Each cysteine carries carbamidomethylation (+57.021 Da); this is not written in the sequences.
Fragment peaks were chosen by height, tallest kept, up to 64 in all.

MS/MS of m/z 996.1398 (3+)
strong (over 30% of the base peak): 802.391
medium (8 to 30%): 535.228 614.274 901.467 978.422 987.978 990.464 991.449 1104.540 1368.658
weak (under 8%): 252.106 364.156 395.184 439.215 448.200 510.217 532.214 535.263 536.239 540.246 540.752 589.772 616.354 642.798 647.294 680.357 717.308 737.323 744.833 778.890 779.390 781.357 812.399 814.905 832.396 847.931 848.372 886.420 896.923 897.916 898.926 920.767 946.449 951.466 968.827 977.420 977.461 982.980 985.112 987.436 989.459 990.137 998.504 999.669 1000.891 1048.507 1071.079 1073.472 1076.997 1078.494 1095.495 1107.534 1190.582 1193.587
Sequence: HNVDTNVGNAGFGFGVAHWLNFSAANNR (60%); alternatively something else (40%)
Ions assigned:
- 779.390: y7
- 778.890: y14++
- 982.980: y18++
- 252.106: b2
- 540.246: b11++
- 897.916: b18++
- 1104.540: b21++
- 448.200: b4-H2O
- 990.137: prec-H2O+++
- 990.464: prec-NH3+++
- 540.752: b11++ isotope

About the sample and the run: The sample originates from Flavobacterium sp. F52. Conditions of this sample: strain: DSM2064 (UW101); material: whole cells; medium: minimal A medium with glucose. The proteins were cleaved with trypsin. Acquisition was done on Orbitrap Fusion.